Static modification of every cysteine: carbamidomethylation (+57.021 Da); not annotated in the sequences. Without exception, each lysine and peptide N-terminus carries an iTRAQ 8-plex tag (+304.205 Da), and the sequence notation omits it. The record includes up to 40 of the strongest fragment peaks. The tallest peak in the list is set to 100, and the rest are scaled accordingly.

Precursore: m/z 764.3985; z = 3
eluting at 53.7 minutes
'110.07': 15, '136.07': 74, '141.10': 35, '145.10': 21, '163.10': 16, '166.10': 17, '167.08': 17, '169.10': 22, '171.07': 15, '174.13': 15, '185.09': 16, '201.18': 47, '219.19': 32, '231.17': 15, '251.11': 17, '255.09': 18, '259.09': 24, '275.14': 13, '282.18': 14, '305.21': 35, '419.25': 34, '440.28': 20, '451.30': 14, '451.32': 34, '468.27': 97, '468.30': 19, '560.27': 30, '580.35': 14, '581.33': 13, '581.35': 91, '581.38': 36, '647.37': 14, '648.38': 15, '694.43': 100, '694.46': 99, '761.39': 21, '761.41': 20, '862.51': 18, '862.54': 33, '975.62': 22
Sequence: YLLPALYDPSTSSCSTLV (confidence 0.90)
Modifications: only the fixed ones
Theoretical neutral mass: 2290.1710 Da
Mass error: +1.2 ppm
Share of listed intensity explained: 46%
Backbone bonds with an ion: 7 of 17
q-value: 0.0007
From protein: Protein EXORDIUM (Ahy_A08g038447, A0A445BTG0)
Taxon: Arachis hypogaea
Neutral mass: 2290.174 Da
Residues whose order the peaks leave open: P4-A5, Y7-C14, S15-T16, L17-V18
Assignments: 136.07 -> imm Y, 231.17 -> y2, 282.18 -> int LPA, 305.21 -> cleaved tag, 419.25 -> y4, 440.28 -> a1, 468.27 -> b1, 560.27 -> int PALYD, 581.35 -> b2, 694.46 -> b3, 862.54 -> b5, 975.62 -> b6

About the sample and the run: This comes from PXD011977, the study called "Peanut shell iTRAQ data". The biological source of the sample is Arachis hypogaea. Sample conditions: run type: fraction series; material: shell; extract: high-pH reversed-phase peptide fraction; itraq channels: mixed treatment conditions. Proteins were proteolysed with trypsin. Instrument: TripleTOF 5600.